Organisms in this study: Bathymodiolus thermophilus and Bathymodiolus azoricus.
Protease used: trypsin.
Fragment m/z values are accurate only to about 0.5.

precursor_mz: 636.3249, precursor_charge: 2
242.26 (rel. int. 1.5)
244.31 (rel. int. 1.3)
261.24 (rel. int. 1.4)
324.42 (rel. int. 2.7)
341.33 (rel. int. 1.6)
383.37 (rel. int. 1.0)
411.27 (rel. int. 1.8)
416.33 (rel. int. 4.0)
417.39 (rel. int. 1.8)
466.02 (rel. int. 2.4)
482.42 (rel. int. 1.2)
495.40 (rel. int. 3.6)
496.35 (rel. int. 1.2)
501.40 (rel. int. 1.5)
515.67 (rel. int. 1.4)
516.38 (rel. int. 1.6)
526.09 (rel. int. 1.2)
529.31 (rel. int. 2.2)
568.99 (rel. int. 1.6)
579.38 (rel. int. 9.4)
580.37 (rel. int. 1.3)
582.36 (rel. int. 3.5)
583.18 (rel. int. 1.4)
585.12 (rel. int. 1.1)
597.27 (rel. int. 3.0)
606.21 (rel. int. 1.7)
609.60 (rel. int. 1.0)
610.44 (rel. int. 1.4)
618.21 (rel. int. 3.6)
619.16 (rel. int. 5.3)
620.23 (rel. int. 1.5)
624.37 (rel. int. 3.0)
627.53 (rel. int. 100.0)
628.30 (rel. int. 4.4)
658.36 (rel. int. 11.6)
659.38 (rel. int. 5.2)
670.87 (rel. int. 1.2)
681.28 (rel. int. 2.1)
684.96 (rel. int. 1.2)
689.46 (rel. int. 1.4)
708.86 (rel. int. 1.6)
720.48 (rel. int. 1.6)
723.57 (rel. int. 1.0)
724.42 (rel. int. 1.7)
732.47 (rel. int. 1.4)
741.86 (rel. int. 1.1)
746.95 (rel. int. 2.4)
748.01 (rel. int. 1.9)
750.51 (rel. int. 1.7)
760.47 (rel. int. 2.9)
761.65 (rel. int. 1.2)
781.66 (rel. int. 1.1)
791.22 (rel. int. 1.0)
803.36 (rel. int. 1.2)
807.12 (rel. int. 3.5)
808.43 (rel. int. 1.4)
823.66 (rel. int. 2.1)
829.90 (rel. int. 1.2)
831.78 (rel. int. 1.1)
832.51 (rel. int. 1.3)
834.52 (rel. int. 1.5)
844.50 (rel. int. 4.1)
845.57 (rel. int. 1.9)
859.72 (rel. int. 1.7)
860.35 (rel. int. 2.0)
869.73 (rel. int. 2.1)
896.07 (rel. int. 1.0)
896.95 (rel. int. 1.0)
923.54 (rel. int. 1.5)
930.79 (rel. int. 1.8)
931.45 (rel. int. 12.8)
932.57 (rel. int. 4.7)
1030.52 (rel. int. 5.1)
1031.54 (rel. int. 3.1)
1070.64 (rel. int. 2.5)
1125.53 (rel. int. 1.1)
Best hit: QLVSWYYANK
ID confidence: 0.99
Modifications: none | Molecular formula: C61H86N14O16 | Calculated monoisotopic mass: 1270.6346 Da | Measured neutral mass: 1270.635 Da
Fragment ions:
ion	m/z
y4	495.40
y4 isotope	496.35
b5-NH3	597.27
precursor-H2O++	627.53
y5	658.36
y5 isotope	659.38
b6-NH3	760.47
b6-NH3 isotope	761.65
y6	844.50
y6 isotope	845.57
y7	931.45
y7 isotope	932.57
y8	1030.52
y8 isotope	1031.54